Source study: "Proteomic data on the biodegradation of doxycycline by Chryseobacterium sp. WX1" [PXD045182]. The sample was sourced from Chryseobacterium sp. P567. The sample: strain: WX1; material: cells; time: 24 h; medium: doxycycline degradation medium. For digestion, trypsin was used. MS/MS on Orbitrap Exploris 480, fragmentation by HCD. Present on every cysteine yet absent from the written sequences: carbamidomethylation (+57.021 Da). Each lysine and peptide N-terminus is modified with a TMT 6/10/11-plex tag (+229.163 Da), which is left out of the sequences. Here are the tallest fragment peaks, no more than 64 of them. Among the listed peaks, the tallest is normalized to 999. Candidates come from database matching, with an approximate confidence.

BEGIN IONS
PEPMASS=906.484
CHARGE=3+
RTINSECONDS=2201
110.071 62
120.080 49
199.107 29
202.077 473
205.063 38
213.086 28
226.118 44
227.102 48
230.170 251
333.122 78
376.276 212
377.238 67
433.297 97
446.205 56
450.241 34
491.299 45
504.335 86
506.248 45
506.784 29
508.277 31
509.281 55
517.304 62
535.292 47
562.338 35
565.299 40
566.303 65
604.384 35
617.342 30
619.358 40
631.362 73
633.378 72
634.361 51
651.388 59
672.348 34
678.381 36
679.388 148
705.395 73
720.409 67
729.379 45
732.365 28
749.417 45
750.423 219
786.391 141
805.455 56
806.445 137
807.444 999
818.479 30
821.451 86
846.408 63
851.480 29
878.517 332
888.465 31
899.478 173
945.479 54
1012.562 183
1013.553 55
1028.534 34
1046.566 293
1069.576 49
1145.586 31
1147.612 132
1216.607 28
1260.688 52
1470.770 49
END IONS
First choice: ENAQNIIGM(+15.99)QLITPQTSAEGK
Certainty: probable, 90%
Modified residues: oxidation on M9
Share of listed intensity explained: 34%
Bond coverage: 15 of 20
From protein: Succinate--CoA ligase [ADP-forming] subunit beta (sucC, A0A411DKH7)
Protein positions: 75-95
Observed mass: 2716.430 Da
Peak assignments: 230.170 whole tag, 333.122 GM(+15.99)Q internal, 376.276 y1+, 433.297 y2+, 446.205 IGM(+15.99)Q internal, 562.338 y3+, 565.299 y9-H2O++, 633.378 y4+, 672.348 b4+, 678.381 y11-H2O++, 720.409 y5+, 786.391 b5+, 821.451 y6+, 899.478 b6+, 1012.562 b7+, 1046.566 y8+, 1069.576 b8+, 1147.612 y9+, 1216.607 b9+, 1260.688 y10+